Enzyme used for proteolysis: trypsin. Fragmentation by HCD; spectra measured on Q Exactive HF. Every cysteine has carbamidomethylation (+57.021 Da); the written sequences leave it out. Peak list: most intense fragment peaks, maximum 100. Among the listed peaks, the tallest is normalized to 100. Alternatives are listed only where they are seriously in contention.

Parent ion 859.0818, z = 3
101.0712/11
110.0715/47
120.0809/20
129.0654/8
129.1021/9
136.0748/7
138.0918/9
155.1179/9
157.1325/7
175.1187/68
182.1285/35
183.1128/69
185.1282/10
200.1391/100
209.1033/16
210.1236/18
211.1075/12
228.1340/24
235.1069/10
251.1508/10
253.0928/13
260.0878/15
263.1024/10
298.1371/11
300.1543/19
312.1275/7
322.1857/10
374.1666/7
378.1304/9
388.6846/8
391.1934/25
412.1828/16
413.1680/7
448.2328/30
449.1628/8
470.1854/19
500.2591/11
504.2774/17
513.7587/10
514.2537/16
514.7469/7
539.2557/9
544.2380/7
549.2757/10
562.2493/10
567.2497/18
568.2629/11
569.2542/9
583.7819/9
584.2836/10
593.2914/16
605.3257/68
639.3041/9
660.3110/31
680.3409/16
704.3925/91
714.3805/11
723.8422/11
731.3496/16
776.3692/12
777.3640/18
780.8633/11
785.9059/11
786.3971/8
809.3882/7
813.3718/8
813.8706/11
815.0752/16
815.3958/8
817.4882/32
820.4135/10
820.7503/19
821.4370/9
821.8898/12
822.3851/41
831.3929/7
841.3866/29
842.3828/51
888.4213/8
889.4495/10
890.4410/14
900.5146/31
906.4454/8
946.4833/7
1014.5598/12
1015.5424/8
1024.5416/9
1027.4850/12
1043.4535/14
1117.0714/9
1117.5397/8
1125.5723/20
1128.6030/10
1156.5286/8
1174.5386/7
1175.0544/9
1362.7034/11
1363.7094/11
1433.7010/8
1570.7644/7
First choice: QVSDGVAHIHASFNNT(ph)IVTITDR, 0.95
Modified residues: phosphorylation on T16 | Calculated mass: 2574.2228 Da | Error: +0.3 ppm | Backbone bonds with an ion: 6 of 22 | Stretches of unproven order: Q1-V2, S3-I17, T21-D22
Marked peaks: 101.0712 [a1], 110.0715 [immonium H], 120.0809 [immonium F], 175.1187 [y1], 200.1391 [a2], 209.1033 [internal AH], 210.1236 [b2-H2O], 211.1075 [b2-NH3], 228.1340 [b2], 235.1069 [internal SF], 251.1508 [internal HI], 260.0878 [internal SDG], 298.1371 [b3-NH3], 322.1857 [internal AHI], 374.1666 [y3-NH3], 388.6846 [b8-H2O^2], 391.1934 [y3], 412.1828 [b4-H2O], 413.1680 [b4-NH3], 470.1854 [b5-NH3], 504.2774 [y4], 513.7587 [b10-H2O^2], 514.2537 [b10-NH3^2], 549.2757 [b11-H2O^2], 569.2542 [b6-NH3], 593.2914 [b12-NH3^2], 605.3257 [y5], 639.3041 [b7-H2O], 704.3925 [y6], 723.8422 [b14-NH3^2], 776.3692 [b8-H2O], 780.8633 [b15-NH3^2], 785.9059 [y14-H3PO4^2], 889.4495 [b9-H2O], 890.4410 [b9-NH3], 900.5146 [y8-H3PO4], 946.4833 [y17-H3PO4^2], 1014.5598 [y9-H3PO4], 1024.5416 [y19-H3PO4^2], 1125.5723 [y21-H3PO4^2], 1128.6030 [y10-H3PO4], 1362.7034 [y12-H3PO4], 1363.7094 [y12-H3PO4 13C]